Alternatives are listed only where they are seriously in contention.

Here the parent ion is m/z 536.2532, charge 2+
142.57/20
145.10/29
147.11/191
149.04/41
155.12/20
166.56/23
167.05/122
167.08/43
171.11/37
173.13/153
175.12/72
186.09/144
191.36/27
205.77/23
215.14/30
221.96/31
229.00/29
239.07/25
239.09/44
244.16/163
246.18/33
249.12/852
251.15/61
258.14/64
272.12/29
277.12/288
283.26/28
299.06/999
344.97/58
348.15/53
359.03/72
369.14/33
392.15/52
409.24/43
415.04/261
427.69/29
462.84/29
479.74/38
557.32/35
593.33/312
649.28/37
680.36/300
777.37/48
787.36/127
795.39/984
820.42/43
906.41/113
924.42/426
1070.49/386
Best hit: FEDSPSYVK (99%)
Mods: none
Monoisotopic mass: 1070.4920 Da
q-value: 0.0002
Fragment matches: 147.11 [y1], 246.18 [y2], 249.12 [a2], 272.12 [internal SPS], 277.12 [b2], 348.15 [internal PSY], 392.15 [b3], 409.24 [y3], 593.33 [y5], 680.36 [y6], 777.37 [y7-H2O], 795.39 [y7], 906.41 [y8-H2O], 924.42 [y8]

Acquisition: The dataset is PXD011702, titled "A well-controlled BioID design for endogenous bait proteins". The origin of the sample is Homo sapiens. Sample conditions: strain: HCT116; material: cells; treatment: doxorubicin and biotin; dose: doxorubicin 1 µM; biotin 50 µM; time: 24 h; medium: McCoy's 5A with dialyzed FBS; extract: streptavidin enrichment of biotinylated proteins. Digest: trypsin. Run on Q Exactive. The software merged each recognised isotope cluster into one peak at charge 1.